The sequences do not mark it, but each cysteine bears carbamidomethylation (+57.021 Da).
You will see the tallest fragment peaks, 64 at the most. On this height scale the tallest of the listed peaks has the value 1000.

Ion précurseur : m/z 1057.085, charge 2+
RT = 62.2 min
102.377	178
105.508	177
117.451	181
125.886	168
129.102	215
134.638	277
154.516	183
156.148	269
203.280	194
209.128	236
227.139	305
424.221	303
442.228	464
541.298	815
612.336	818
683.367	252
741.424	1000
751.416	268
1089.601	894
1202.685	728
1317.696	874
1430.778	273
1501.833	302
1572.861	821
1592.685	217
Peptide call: [Acetyl]-IASQVAALDLGYKPGVEAIR
Estimated probability: 40%
Alternatives: none
Measured neutral mass: 2112.155 Da
Fragment ions: b2-H2O = 209.13, b2 = 227.14, b4-H2O = 424.22, b4 = 442.23, b5 = 541.30, b6 = 612.34, b7 = 683.37, y7 = 741.42, y14 2+ = 751.42, y10 = 1089.60, y11 = 1202.69, y12 = 1317.70, y13 = 1430.78, y14 = 1501.83, y15 = 1572.86

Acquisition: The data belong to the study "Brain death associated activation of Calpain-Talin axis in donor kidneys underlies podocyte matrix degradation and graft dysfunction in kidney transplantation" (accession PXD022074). The sample analysed here came from Homo sapiens. Experimental condition: run type: fraction series; material: kidney cortex biopsy, pooled; fraction: gel slice 10. For digestion, trypsin was used. For these measurements the instrument was Q Exactive HF.